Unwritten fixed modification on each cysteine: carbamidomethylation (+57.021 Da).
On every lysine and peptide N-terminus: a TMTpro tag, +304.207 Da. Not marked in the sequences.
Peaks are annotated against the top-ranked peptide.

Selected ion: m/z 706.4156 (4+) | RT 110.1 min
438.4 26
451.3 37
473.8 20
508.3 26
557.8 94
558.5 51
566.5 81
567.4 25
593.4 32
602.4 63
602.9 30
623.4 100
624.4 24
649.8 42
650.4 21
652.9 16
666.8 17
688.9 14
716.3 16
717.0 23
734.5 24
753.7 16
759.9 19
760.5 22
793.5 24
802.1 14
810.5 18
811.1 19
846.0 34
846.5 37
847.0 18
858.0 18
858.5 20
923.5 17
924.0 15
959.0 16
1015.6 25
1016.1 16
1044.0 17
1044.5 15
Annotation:
451.3,y1+ +K
566.5,y2+ +D
623.4,y3+ +G
793.5,y5+ +GL
652.9,y10++
846.5,y14++
602.4,b3+ +VVV
666.8,b11++
716.3,b12++ +V
759.9,b13++ +S
923.5,b16++ +TLL
959.0,b17++ +A
1044.0,b19++ +LG
810.5,b14++ or y13++
1015.6,b18++ or b8-H2O+
567.4,y2+ M+1
624.4,y3+ M+1
Call: VVVTDGASVAEVSTLLALGLGDK
Probability: 90%
Chemical formula: C113[13C]14H218N26[15N]4O40 | Mass error: +1.2 ppm | Intensity explained: 47% | Bonds covered: 12 of 22 | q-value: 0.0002 | Source protein: ABC transporter (Iron.B12.siderophore.hemin), periplasmic substrate-binding component (KY5_0613c, A0A291Q1L7) | Protein positions: 68-90 | Protein's organism: Streptomyces formicae | Residues the ladder does not order: V1-V3, T4-V9, A10-E11, T14-L16

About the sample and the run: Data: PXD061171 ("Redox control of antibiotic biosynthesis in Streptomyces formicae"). The sample derives from Streptomyces formicae. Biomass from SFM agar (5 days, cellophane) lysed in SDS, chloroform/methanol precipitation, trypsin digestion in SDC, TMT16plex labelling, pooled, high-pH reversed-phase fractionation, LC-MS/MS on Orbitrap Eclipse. Sample details: material: whole-cell biomass; medium: SFM agar; time: 5 days growth. Protease used: trypsin. Spectra were recorded on Orbitrap Eclipse using CID fragmentation. MS2 resolution: low (0.5 m/z tolerance).